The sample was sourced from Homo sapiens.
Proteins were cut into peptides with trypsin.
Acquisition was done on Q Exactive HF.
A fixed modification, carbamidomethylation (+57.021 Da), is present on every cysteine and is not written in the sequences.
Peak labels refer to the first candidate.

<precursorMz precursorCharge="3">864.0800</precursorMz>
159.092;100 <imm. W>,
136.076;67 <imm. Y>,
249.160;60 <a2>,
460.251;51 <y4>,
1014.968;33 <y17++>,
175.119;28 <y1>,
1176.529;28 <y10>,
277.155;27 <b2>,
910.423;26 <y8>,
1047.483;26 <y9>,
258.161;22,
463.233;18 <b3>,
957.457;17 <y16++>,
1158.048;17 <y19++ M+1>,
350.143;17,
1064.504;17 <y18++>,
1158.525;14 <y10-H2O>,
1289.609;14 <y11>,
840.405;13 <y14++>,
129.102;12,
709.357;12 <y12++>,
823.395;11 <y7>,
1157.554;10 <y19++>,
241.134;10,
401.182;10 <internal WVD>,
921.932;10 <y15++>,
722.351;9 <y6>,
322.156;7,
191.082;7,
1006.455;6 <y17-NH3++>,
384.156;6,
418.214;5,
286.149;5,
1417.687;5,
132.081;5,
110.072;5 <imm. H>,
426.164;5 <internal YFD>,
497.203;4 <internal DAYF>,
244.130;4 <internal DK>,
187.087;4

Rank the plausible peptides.
LYWVDAYFDKIEHSTFDGLDR (99%)

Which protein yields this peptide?
Low-density lipoprotein receptor-related protein 2 (LRP2, P98164), residues 884 to 904.

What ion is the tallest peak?
The ion at m/z 159.092 is imm. W, corresponding to the immonium ion of tryptophan.

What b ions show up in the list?
b2 and b3.